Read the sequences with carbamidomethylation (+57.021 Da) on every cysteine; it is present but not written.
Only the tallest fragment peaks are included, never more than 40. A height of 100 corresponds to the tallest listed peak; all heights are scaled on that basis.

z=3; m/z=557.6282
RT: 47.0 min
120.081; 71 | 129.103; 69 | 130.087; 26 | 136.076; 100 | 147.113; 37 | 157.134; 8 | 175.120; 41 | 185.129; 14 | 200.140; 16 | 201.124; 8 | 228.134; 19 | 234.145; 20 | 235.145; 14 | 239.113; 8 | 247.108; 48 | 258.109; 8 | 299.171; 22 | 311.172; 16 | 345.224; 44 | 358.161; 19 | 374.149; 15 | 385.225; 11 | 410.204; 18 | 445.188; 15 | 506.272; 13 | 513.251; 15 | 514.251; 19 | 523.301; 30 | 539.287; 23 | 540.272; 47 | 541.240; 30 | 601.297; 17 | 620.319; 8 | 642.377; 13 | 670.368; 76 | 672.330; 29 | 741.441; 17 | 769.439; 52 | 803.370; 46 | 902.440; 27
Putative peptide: TRPPAFVVMATHTDK, firm
Modifications: none
Molecular formula: C74H119N21O21S
Fragment matches:
Imm-F	120.081
y1-H2O	129.103
y1-NH3	130.087
y1	147.113
b7^2	385.225
b5-NH3	506.272
b5	523.301
y5	601.297
a6	642.377
b6	670.368
y6	672.330
a7	741.441
b7	769.439
y7	803.370
y8	902.440

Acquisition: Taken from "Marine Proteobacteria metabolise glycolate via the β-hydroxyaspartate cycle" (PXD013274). Organism: Paracoccus denitrificans PD1222. Experimental condition: strain: PD1222; material: cells; time: mid-exponential phase; extract: SDS lysate, tryptic peptides (SP3). Protein cleavage by trypsin. Instrument for these spectra: Q Exactive.